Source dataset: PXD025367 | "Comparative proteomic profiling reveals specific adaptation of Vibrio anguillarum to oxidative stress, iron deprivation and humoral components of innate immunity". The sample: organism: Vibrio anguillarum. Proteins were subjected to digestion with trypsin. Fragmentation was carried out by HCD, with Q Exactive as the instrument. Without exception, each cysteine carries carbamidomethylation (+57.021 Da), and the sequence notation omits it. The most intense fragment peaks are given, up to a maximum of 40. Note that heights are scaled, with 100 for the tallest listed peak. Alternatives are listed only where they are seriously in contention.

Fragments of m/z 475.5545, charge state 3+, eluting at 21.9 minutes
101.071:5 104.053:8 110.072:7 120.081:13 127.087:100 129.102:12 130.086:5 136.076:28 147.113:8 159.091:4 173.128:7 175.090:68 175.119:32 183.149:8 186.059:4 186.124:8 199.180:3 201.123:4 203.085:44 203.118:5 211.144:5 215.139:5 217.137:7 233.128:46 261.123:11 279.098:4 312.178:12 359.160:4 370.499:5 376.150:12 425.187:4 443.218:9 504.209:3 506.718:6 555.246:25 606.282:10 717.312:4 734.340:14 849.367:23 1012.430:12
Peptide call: AMLPYDQYMHR
Match probability: 99%
Modified residues: none
Theoretical neutral mass: 1423.6377 Da
Bond coverage: 9 of 10
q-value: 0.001
Precursor neutral mass: 1423.642 Da
Order taken from the database: A1-M2
Peak identities:
175.090: a2
233.128: int. PY-CO
203.085: b2
175.119: y1
136.076: imm(Y)
555.246: y8(2+)
849.367: y6
734.340: y5
312.178: y2
1012.430: y7
376.150: int. PYD
261.123: int. PY
606.282: y4
443.218: y3
104.053: imm(M)
183.149: int. LP-CO
110.072: imm(H)
506.718: y7(2+)
370.499: y8(3+)
211.144: int. LP
101.071: imm(Q)
359.160: y5-NH3(2+)
425.187: y6(2+)
717.312: y5-NH3
279.098: int. YD
504.209: int. PYDQ